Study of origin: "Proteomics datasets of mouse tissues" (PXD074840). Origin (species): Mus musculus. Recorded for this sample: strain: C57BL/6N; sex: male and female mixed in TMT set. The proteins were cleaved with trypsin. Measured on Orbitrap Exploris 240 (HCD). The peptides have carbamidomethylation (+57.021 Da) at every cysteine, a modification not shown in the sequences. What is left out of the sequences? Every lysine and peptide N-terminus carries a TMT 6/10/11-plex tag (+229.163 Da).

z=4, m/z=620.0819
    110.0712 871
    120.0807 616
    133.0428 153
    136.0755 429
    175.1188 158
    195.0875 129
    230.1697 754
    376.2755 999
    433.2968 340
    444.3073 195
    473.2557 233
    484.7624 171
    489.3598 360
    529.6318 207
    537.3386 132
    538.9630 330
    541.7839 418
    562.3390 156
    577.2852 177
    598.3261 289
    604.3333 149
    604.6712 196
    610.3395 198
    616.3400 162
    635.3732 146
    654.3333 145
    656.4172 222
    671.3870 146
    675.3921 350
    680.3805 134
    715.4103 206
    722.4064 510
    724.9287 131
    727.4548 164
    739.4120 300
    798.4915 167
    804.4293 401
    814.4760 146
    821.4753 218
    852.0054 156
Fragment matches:
m/z 376.2755: y1
m/z 489.3598: y2
m/z 484.7624: b7++
m/z 541.7839: b8++
m/z 598.3261: b9++
m/z 110.0712: immonium H
m/z 120.0807: immonium F
m/z 133.0428: immonium C(cam)
m/z 230.1697: intact tag
Peptide call: GAMITHQNIINDCSGFIK 90%
Monoisotopic mass: 2476.2972 Da
Share of listed intensity explained: 41%
Bonds covered: 5 of 17
From protein: Long-chain-fatty-acid--CoA ligase 1 (Acsl1, P41216)
Protein positions: 286-303
Organism: Mus musculus
Precursor neutral mass: 2476.298 Da
Residues the ladder does not order: G1-Q7, I10-F16